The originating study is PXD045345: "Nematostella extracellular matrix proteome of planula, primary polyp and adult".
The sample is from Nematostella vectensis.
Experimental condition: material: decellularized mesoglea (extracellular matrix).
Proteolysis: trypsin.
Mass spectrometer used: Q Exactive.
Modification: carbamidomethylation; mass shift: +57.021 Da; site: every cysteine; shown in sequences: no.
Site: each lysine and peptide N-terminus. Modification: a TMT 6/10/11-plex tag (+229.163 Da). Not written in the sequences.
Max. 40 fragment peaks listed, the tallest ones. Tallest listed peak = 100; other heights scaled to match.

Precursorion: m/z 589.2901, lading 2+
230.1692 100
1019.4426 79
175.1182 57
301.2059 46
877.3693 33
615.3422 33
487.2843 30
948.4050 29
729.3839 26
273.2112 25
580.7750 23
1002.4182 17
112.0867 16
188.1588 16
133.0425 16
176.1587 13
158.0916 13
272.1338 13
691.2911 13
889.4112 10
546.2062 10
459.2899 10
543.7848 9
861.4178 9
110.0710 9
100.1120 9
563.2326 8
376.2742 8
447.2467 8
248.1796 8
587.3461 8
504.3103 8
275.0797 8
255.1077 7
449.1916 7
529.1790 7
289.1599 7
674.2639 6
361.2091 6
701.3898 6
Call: AWQNCNR
Assignment confidence: secure
Chemical formula: C46[13C]4H77N16[15N]O14S
Calculated monoisotopic mass: 1176.5661 Da
Bonds covered: 6 of 6
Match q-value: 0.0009
Protein's organism: Nematostella vectensis
Marked peaks: 112.0867 -> imm R-NH3, 133.0425 -> imm C(cam), 158.0916 -> y1-NH3, 175.1182 -> y1, 230.1692 -> whole tag, 272.1338 -> y2-NH3, 273.2112 -> a1, 275.0797 -> internal NC, 289.1599 -> y2, 301.2059 -> b1, 449.1916 -> y3, 459.2899 -> a2, 487.2843 -> b2, 546.2062 -> y4-NH3, 563.2326 -> y4, 580.7750 -> p-NH3 2+, 587.3461 -> a3, 615.3422 -> b3, 674.2639 -> y5-NH3, 691.2911 -> y5, 701.3898 -> a4, 729.3839 -> b4, 861.4178 -> a5, 877.3693 -> y6, 889.4112 -> b5